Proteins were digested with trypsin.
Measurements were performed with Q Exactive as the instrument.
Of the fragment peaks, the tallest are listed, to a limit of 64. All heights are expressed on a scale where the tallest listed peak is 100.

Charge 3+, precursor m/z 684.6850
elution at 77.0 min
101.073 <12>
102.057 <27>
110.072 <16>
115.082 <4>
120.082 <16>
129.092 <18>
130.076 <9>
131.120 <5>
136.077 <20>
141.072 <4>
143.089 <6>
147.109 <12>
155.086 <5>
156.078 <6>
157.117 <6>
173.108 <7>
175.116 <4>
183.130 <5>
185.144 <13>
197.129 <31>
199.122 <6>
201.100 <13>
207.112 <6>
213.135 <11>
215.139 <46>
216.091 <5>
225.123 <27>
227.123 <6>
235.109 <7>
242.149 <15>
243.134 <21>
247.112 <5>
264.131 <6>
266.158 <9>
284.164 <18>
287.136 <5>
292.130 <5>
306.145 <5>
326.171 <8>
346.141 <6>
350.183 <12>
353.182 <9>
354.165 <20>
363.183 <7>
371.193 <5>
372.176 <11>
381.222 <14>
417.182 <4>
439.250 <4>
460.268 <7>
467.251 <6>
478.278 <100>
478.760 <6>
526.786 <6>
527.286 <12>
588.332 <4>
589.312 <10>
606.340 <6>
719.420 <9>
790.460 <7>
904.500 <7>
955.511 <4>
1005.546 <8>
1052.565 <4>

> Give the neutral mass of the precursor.
Neutral mass = 3 × (m/z − 1.00728) = 2051.033 Da.

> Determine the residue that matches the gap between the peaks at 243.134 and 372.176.
Spacing 129.042 -> glutamate (E), residue mass 129.043.

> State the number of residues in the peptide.
The peptide is 18 residues long.

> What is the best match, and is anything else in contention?
ELELQYAAETNALQPPHK (confidence 99%)

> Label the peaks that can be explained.
478.28 -> y(4); 215.14 -> a(2); 102.06 -> a(1); 225.12 -> b(2)-18; 243.13 -> b(2); 354.17 -> b(3)-18; 136.08 -> immonium Y; 110.07 -> immonium H; 242.15 -> internal LQ; 381.22 -> y(3); 372.18 -> b(3); 589.31 -> y(5)-17; 719.42 -> y(6); 353.18 -> internal ELQ-18; 1005.55 -> y(9); 790.46 -> y(7); 235.11 -> internal YA; 904.50 -> y(8); 460.27 -> y(4)-18; 467.25 -> b(4)-18; 606.34 -> y(5); 207.11 -> internal YA-28; 371.19 -> internal ELQ; 292.13 -> internal QY; 287.14 -> internal TNA; 306.15 -> internal YAA

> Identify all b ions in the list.
b2 and b3.